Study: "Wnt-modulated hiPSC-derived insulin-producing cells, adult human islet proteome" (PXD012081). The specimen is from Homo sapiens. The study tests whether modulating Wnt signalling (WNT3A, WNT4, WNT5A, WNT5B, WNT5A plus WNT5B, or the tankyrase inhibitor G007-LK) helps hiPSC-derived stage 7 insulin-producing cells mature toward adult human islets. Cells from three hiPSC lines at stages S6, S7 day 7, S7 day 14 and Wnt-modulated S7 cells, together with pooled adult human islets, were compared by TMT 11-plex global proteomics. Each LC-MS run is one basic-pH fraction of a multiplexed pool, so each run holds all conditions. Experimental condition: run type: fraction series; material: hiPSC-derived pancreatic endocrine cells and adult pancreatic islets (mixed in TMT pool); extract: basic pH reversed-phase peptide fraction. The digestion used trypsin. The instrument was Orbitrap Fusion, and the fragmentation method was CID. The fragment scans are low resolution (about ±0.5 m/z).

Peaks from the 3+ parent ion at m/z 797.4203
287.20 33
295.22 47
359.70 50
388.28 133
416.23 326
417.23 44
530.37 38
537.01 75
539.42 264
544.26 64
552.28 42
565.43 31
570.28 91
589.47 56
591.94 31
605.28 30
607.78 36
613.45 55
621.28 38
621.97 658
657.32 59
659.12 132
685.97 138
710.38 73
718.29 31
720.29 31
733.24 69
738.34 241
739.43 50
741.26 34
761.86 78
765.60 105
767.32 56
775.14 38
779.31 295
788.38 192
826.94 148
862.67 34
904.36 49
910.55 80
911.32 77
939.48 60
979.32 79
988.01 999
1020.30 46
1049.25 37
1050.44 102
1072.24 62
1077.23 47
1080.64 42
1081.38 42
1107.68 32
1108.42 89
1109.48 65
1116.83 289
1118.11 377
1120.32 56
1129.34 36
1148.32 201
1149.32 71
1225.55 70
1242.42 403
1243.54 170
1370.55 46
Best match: (tmt)-GEPGPAGPQGAP(ox)GPAGEEGK(tmt)R
Estimated probability: 0.90
Alternative assignments: n/a
Modified residues: a TMT 6/10/11-plex tag on the N-terminus, oxidation on P12 and a TMT 6/10/11-plex tag on K20
Elemental formula: C96[13C]8H166N28[15N]2O34
Calculated monoisotopic mass: 2389.2392 Da
Precursor error: -0.0 ppm
From protein: Collagen alpha-1(II) chain (COL2A1, P02458)
Position in protein: 471-491
Precursor neutral mass: 2389.239 Da
Residues whose order the peaks leave open: P5-A6, G7-Q9, P12-A15, G16-E17, G19-K20
Assignments: [(287.20, "b1"), (295.22, "y3(2+)"), (359.70, "y4(2+)"), (388.28, "a2"), (416.23, "b2"), (417.23, "b2 isotope"), (530.37, "b10-H2O(2+)"), (539.42, "b10(2+)"), (552.28, "b4-H2O"), (570.28, "b4"), (589.47, "y3"), (621.97, "y10(2+)"), (657.32, "y11(2+)"), (659.12, "y19(3+)"), (685.97, "y12(2+)"), (710.38, "a6"), (720.29, "b6-H2O"), (738.34, "b6"), (739.43, "b6 isotope"), (826.94, "y15(2+)"), (904.36, "y6"), (939.48, "y18(2+)"), (988.01, "y19(2+)"), (1108.42, "b20(2+)"), (1225.55, "y10-NH3"), (1242.42, "y10"), (1243.54, "y10 isotope")]